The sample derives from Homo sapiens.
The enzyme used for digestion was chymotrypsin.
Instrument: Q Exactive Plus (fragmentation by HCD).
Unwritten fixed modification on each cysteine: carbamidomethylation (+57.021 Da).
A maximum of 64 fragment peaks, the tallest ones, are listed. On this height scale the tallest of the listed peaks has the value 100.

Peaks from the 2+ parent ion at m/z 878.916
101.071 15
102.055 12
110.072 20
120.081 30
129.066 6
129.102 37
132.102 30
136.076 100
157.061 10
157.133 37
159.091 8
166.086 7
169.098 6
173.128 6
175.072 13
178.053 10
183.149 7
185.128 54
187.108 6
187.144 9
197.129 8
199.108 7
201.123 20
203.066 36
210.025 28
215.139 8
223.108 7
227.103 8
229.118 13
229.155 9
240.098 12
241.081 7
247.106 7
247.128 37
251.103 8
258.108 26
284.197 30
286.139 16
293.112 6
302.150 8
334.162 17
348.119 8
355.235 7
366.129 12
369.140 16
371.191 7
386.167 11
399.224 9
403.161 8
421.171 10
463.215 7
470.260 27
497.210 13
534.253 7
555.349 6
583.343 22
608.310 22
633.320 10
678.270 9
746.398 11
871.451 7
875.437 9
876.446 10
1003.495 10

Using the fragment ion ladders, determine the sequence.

Precursor m/z 878.916, charge 2+, neutral mass 1755.817 Da.

y series (read from the C-terminus; start 19.018, water plus a proton):
y1 132.102: +113.084 = L/I
y2 247.128: +115.026 = D
y3 334.162: +87.034 = S
From the last y ion to the whole peptide (MH+): 1422.66 = a stretch of undetermined residues

The b ladder begins at 1.007 (a proton) and is read from the N-terminus:
b2 185.128: +184.121 = a gap, perhaps A + L/I
b3 284.197: +99.069 = V
b4 355.235: +71.038 = A
b5 470.260: +115.025 = D
b6 583.343: +113.083 = L/I
b7 746.398: +163.055 = Y
b8 875.437: +129.039 = E
b9 1003.495: +128.058 = Q

Given the precursor mass, the b ion at 1003.495 and the y ion at 334.162 break bonds that are 420.18 apart: a stretch of undetermined residues

Result: <184.121>VADLYEQ<420.18>SDL, incomplete where a mass is shown. L is written for L/I.

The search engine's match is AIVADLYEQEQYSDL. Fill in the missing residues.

184.121 = AI (calculated 184.121)
420.18 = EQY (calculated 420.164)
Total: 1755.820 Da calculated, 1755.817 Da from the precursor.

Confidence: high, 99%
Peak assignments:
101.071,Q immonium
102.055,E immonium
132.102,y1+
136.076,Y immonium
157.133,a2+
175.072,SD-CO internal
185.128,b2+
203.066,SD internal
223.108,YS-CO internal
229.118,y2-H2O+
240.098,EQ-H2O internal
247.128,y2+
251.103,YS internal
258.108,EQ internal
284.197,b3+
286.139,VAD internal
293.112,YE internal
334.162,y3+
348.119,YSD-H2O internal
355.235,b4+
366.129,YSD internal
386.167,QEQ internal
399.224,IVAD internal
403.161,YEQ-H2O internal
421.171,YEQ internal
463.215,ADLY internal
470.260,b5+
534.253,LYEQ internal
555.349,a6+
583.343,b6+
746.398,b7+
875.437,b8+
1003.495,b9+